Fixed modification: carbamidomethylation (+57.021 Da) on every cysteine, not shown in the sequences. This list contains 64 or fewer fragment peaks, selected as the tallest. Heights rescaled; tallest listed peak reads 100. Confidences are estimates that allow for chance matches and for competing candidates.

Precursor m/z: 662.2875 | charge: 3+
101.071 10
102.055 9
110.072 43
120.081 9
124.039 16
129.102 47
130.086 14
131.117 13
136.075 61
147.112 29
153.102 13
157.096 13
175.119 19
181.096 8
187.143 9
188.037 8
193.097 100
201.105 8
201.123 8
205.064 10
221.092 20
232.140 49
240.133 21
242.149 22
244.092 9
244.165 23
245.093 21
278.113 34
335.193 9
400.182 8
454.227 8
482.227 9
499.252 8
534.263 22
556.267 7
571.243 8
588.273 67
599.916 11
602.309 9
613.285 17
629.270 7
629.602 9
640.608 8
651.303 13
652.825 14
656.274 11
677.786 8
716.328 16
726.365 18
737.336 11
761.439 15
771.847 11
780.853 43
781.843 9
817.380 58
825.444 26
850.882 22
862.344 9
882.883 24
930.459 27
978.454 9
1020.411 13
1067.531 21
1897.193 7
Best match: GYGM(ox)SGDAYHITQPSGDGR, near certain
Chemical formula: C82H121N25O31S; Intensity explained: 57%; Backbone bonds with an ion: 11 of 18; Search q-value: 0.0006; Protein's organism: Marchantia polymorpha; Neutral mass: 1983.841 Da; Order taken from the database: G1-Y2, G6-Y9, P14-D17
Marked peaks: Imm-Q = 101.071, Imm-H = 110.072, Imm-Y = 136.075, y1 = 175.119, a2 = 193.097, int. GM(ox) = 205.064, b2 = 221.092, y2 = 232.140, int. GDA = 244.092, b3 = 278.113, y8-H2O^2 = 400.182, y10^2 = 534.263, y6-NH3 = 571.243, y6 = 588.273, p-H2O^3 = 656.274, y7 = 716.328, y14^2 = 737.336, y15-H2O^2 = 771.847, y15^2 = 780.853, y8 = 817.380, y17-CH4SO^2 = 850.882, y17^2 = 882.883, y9 = 930.459, y10 = 1067.531

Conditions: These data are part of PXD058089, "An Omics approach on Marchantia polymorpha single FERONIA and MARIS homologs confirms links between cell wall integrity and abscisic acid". The analysed material came from Marchantia polymorpha. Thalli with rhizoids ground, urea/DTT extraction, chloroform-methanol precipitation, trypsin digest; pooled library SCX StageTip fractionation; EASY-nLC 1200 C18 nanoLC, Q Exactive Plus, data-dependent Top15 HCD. Experimental condition: run type: fraction series; material: thallus with rhizoids; pooled conditions: Tak-1, Tak-2, Mpfer-1, Mpmri-1; extract: strong cation exchange fractionation; fraction: SCX fraction 7. Digestion of the proteins employed trypsin. Acquisition details: instrument Q Exactive Plus, fragmentation HCD.